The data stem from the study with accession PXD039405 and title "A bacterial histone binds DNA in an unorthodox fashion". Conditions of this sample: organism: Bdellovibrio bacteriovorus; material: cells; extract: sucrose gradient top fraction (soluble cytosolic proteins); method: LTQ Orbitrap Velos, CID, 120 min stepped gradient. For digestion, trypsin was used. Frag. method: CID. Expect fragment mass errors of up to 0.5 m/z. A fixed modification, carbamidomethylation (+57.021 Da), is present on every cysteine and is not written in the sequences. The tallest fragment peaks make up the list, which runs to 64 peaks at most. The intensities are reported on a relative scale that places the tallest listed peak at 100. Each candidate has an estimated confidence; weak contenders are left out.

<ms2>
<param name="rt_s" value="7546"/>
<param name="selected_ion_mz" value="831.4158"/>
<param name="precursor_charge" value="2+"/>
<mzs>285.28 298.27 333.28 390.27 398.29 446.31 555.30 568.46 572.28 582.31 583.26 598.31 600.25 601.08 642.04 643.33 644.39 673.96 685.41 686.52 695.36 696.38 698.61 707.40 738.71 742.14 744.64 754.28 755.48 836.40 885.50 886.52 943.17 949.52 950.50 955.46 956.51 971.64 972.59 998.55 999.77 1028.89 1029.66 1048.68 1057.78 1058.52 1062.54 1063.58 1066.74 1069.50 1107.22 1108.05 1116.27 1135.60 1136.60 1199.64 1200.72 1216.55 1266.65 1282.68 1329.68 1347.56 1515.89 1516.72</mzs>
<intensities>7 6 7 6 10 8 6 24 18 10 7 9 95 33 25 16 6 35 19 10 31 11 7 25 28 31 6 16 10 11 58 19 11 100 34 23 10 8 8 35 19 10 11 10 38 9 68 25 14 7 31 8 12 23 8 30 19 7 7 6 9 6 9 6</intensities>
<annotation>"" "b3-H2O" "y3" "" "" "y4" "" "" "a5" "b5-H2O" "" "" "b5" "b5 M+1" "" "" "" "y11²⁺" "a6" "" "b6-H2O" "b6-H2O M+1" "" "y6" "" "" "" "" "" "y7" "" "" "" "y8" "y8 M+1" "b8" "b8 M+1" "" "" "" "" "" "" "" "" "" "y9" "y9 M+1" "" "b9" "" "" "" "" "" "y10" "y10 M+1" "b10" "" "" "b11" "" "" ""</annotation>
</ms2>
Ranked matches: {"DSIFHILENM(ox)LGEK": "confident, 99%"}
Mods: oxidation on M10; Molecular formula: C73H116N18O24S; Error: +2.4 ppm; Matched intensity: 52%; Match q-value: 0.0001; Measured neutral mass: 1660.817 Da; Order not shown by the fragments: D1-I3, G12-K14